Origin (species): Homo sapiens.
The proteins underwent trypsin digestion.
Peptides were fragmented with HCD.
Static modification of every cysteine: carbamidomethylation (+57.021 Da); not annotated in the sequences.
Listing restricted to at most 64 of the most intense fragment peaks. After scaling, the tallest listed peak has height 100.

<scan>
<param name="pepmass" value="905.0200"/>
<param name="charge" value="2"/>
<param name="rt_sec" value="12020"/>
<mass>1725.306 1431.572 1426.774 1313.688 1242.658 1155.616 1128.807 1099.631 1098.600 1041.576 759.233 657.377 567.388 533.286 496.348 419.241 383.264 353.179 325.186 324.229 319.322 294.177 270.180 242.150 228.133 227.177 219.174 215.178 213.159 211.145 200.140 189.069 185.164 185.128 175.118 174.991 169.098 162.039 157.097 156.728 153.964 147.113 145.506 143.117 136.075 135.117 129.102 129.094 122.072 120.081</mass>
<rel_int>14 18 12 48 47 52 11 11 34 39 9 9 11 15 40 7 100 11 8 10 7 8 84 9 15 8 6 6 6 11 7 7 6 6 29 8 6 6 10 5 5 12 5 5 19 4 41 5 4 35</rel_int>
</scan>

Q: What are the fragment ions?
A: 175.118: y1, 419.241: y3, 533.286: y4, 1041.576: y9, 1098.600: y10, 1155.616: y11, 1242.658: y12, 1313.688: y13, 1426.774: y14, 157.097: b1, 270.180: b2, 383.264: b3, 496.348: b4, 567.388: b5, 129.102: a1, 185.128: int. LA, 185.164: int. LV-CO, 200.140: int. NI-CO, 213.159: int. LV, 228.133: int. NI

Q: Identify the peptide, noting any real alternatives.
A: (+43.01)-LIILASGGPQALVNIMR (confident, 99%)

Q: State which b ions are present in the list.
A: b1, b2, b3, b4 and b5.

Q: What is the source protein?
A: Catenin beta-1 (CTNNB1, P35222), residues 313 to 329.